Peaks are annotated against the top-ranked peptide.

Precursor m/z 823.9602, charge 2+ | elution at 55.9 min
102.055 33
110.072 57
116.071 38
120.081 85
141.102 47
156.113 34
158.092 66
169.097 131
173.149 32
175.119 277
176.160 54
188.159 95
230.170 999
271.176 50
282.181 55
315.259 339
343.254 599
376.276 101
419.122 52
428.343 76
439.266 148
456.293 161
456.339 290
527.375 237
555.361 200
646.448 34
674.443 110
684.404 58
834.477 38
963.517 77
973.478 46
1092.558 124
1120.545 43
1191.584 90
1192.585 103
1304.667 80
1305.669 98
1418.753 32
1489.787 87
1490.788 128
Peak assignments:
* 175.119 = y1 +R
* 456.293 = y4 +PAL
* 555.361 = y5 +V
* 684.404 = y6 +E
* 973.478 = y8 +C(cam)E
* 1120.545 = y9 +F
* 1191.584 = y10 +A
* 1304.667 = y11 +I
* 343.254 = b1 +(tmt)-L
* 456.339 = b2 +I
* 527.375 = b3 +A
* 674.443 = b4 +F
* 834.477 = b5 +C(cam)
* 963.517 = b6 +E
* 1092.558 = b7 +E
* 158.092 = y1-NH3
* 271.176 = y2-NH3
* 439.266 = y4-NH3
* 315.259 = a1
* 428.343 = a2
* 646.448 = a4
* 141.102 = int PA-CO
* 169.097 = int PA
* 282.181 = int PAL
* 419.122 = int C(cam)EE
* 102.055 = imm. E
* 120.081 = imm. F
* 230.170 = tag ion
* 1192.585 = y10+i
* 1305.669 = y11+i
Likeliest peptide: (tmt)-LIAFC(cam)EEVPALR - very strong
Formula: C72[13C]4H124N17[15N]O20S
Calculated mass: 1645.9065 Da
Precursor mass error: -0.4 ppm
Explained intensity: 88%

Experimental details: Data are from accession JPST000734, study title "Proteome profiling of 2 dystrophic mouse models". The material is from Mus musculus. Conditions of this sample: strain: C57BL/6 background; material: tibialis anterior muscle; health: mixed: healthy and Duchenne muscular dystrophy models; multiplexed genotypes: wild type, mdx, mdx52 (3 mice each); fraction: IEF fraction 52. The digest was prepared with trypsin. Precursors were fragmented using HCD; instrument: Q Exactive.